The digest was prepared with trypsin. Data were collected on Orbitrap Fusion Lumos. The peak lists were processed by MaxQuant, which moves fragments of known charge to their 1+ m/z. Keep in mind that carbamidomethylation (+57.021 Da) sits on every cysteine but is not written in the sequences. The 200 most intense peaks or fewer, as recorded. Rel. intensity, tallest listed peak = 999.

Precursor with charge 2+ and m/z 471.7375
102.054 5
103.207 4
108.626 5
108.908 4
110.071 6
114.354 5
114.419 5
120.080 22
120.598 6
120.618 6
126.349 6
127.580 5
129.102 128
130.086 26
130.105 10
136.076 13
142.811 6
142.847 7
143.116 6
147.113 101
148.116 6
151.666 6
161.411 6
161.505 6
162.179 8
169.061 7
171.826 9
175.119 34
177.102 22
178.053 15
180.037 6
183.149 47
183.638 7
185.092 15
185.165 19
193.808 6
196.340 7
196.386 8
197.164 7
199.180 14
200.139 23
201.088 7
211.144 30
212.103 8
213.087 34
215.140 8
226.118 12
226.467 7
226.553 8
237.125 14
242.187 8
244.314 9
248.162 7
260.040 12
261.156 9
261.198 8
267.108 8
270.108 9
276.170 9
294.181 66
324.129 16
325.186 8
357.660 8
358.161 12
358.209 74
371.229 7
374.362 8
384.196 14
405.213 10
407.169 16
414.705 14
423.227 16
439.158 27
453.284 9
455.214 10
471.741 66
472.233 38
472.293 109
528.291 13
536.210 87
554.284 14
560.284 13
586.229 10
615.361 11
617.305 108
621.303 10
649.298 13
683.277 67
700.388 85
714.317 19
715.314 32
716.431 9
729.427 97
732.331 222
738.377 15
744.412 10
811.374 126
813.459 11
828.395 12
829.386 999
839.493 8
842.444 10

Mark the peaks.
ion	m/z
y1+ +K	147.113
y2+ +F	294.181
y3+ +E	423.227
y4+ +H	560.284
y5+ +G	617.305
y6+ +D	732.331
y7+ +P	829.386
b2+ +LP	211.144
b6+	649.298
y1-H2O+	129.102
y1-NH3+	130.086
y2-H2O+	276.170
y3-H2O+	405.213
y6-H2O+	714.317
y6-NH3+	715.314
y6-H2O++	357.660
y6-NH3++	358.161
y7-H2O+	811.374
a2+	183.149
a6+	621.303
prec++	471.741
internal-PD-CO	185.092
internal-PD	213.087
internal-HE	267.108
internal-PDG	270.108
internal-GHE	324.129
internal-PDGH	407.169
internal-DGHE	439.158
internal-PDGHE	536.210
internal-PDGHEF	683.277
Imm-E	102.054
Imm-H	110.071
Imm-F	120.080
y1-H2O+ 13C	130.105
y1+ 13C	148.116

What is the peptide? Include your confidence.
{"LPDGHEFK": "very strong, 99%"}

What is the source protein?
Galectin-1 (Lgals1, P16045), residues 101 to 108.

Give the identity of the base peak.
The m/z 829.386 peak is y7+, meaning the last 7 residues (PDGHEFK), charge 1+.

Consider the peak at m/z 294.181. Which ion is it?
m/z 294.181 is y2+: the last 2 residues (FK), charge 1+.